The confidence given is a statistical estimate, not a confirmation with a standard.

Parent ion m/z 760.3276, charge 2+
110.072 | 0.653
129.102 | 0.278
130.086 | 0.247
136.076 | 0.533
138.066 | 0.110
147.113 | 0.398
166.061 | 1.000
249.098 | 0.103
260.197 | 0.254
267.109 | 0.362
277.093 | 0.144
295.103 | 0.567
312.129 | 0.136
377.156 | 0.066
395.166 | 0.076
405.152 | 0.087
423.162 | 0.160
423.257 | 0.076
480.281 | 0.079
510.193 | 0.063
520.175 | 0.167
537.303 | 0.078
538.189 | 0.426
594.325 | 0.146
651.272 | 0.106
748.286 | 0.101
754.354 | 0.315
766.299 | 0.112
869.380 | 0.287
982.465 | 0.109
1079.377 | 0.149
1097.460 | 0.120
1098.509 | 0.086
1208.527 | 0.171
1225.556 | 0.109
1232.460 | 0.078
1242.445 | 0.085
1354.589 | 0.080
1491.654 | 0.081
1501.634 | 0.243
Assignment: [+27.9949]-HEQDIDC[+57.0215]GGGYLK
Confidence: highly likely, 90%
Alternative assignments: none
Calculated monoisotopic mass: 1518.6409 Da
Precursor mass error: -0.2 ppm
Matched intensity: 89%
Bond coverage: 12 of 12
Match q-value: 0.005
Neutral mass: 1518.641 Da
Identified fragments:
mz,ion
147.11,y1 +K
260.20,y2 +L
423.26,y3 +Y
480.28,y4 +G
537.30,y5 +G
594.33,y6 +G
754.35,y7 +C[+57.0215]
869.38,y8 +D
982.47,y9 +I
1225.56,y11 +QD
1354.59,y12 +E
166.06,b1 +[+27.9949]-H
295.10,b2 +E
423.16,b3 +Q
538.19,b4 +D
651.27,b5 +I
766.30,b6 +D
129.10,y1-H2O
130.09,y1-NH3
1208.53,y11-NH3
277.09,b2-H2O
405.15,b3-H2O
520.18,b4-H2O
748.29,b6-H2O
1079.38,b10-H2O
1242.45,b11-H2O
138.07,a1
267.11,a2
395.17,a3
510.19,a4
110.07,H immonium
136.08,Y immonium

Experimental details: Species in the dataset: Spodoptera frugiperda and Trichoplusia ni. Sample conditions: strain: Sf21; material: cells; extract: tryptic peptides, high pH reversed-phase prefractionated; method: MaxQuant Andromeda peak list, HCD FTMS. Protease: trypsin. Fragment peaks have been charge-reduced to 1+ wherever their charge could be determined.